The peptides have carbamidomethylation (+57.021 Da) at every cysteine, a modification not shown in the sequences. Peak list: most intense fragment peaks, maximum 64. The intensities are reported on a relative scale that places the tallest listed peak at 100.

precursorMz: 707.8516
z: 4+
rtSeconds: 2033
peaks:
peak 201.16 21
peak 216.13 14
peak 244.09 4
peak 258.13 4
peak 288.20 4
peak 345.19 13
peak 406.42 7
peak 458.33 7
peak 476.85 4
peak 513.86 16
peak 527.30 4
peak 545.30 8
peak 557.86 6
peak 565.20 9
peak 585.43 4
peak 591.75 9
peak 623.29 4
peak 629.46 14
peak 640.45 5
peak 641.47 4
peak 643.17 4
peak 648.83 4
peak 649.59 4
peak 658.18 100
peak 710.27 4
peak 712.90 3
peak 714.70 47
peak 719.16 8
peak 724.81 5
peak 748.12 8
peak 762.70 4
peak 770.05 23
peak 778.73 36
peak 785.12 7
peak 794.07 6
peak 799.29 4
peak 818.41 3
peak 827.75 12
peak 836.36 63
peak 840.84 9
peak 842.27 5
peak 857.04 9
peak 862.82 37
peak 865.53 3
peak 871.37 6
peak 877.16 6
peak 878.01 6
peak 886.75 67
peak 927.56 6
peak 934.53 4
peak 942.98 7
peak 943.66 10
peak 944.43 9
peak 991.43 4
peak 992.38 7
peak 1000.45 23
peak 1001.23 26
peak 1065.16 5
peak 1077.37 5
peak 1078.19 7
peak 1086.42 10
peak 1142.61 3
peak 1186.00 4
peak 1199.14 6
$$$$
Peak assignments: 565.20: y_10(2+), 714.70: y_13(2+), 778.73: y_14(2+), 836.36: y_15(2+), 886.75: y_16(2+), 942.98: y_17(2+), 1000.45: y_18(2+), 1086.42: y_19(2+), 1142.61: y_20(2+), 201.16: b_2, 288.20: b_3, 545.30: b_5, 258.13: y_2-NH3, 629.46: y_11(2+) or y_17(3+), 658.18: y_12(2+) or b_6
Shortlist: {"SLSQEIK[Carbamyl]DLTDQLGEGGRSVHEMQK": 0.85}
Mods: carbamylation on K7; Monoisotopic mass: 2827.3770 Da; Share of listed intensity explained: 52%; Cleavages seen: 11 of 24; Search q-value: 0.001; Residues the ladder does not order: S1-L2, Q4-E5, L13-E15, G16-K25

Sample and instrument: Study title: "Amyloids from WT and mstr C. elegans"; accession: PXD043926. Sample from Caenorhabditis elegans. Experimental condition: strain: N2; genotype: wild type; material: whole worms; time: young adult; extract: amyloid enrichment (water-recovered, NaCl-precipitated insoluble fraction). Protein digestion was performed with trypsin. The instrument was Orbitrap Fusion Lumos, and the fragmentation method was HCD. Low-resolution MS/MS; allow 0.5 m/z on fragment masses.